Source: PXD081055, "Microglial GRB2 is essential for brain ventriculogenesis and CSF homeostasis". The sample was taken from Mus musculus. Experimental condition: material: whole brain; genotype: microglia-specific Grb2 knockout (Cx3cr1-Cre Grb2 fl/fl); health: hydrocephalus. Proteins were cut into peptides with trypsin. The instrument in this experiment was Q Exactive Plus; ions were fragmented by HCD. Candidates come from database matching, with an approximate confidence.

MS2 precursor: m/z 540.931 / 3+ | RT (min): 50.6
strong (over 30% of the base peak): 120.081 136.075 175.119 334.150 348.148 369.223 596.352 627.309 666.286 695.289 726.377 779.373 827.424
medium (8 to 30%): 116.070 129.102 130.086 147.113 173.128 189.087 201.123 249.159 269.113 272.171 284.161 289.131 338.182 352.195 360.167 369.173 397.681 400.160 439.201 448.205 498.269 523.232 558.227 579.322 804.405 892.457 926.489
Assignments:
175.119	y1
272.171	y2
369.223	y3
498.269	y4
627.309	y5
726.377	y6
827.424	y7
926.489	y8
558.227	b5
695.289	b6
348.148	b6^2+
397.681	b7^2+
448.205	b8^2+
352.195	y3-17
439.201	b8-18^2+
173.128	int(VT-28)
201.123	int(VT)
338.182	int(HVT)
400.160	int(HDF)
120.081	immonium F
Possible identities:
1. ASHDFHVTVEEPPR	0.99
Matched intensity: 60%
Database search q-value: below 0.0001
Source protein: Neural cell adhesion molecule L1-like protein (Chl1, P70232)
Position in protein: 319-332
Taxon: Mus musculus
Precursor neutral mass: 1619.771 Da
Residues whose order the peaks leave open: A1-F5